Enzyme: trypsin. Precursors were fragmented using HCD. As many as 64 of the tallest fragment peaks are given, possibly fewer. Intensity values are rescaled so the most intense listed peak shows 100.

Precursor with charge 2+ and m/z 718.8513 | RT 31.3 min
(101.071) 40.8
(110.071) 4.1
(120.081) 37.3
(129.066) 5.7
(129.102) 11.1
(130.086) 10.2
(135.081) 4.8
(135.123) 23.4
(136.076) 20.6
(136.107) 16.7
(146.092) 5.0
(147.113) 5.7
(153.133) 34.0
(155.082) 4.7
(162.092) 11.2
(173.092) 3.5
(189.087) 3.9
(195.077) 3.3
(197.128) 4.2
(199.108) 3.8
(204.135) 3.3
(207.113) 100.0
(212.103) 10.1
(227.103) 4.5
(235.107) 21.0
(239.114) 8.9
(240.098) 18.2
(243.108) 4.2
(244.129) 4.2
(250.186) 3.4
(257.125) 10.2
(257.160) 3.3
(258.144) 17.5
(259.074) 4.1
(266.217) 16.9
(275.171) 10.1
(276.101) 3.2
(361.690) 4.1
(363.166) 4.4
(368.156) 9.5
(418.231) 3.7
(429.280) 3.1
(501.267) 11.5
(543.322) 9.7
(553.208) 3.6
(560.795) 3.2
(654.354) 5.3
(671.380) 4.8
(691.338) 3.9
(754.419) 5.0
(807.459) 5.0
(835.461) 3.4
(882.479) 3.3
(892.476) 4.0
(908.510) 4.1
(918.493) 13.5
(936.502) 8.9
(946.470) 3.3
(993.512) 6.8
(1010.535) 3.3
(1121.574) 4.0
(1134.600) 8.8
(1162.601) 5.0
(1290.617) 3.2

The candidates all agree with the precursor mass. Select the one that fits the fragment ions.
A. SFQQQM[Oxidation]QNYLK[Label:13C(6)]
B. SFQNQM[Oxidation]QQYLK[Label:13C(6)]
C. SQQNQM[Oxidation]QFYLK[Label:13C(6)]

Answer: A
Series b and y, matched ions: 8 for A, 5 for B and 3 for C.

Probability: 99%
Annotated peaks: 101.07 imm(Q); 120.08 imm(F); 135.12 y1-H2O+; 136.08 imm(Y); 136.11 y1-NH3+; 153.13 y1+; 207.11 a2+; 235.11 b2+; 243.11 internal QN; 257.13 internal QQ; 266.22 y2+; 276.10 internal QM[Oxidation]; 363.17 b3+; 429.28 y3+; 543.32 y4+; 553.21 internal M[Oxidation]QNY; 654.35 y5-NH3+; 671.38 y5+; 754.42 y6-CH4SO+; 882.48 y7-CH4SO+; 946.47 y7+; 1010.54 y8-CH4SO+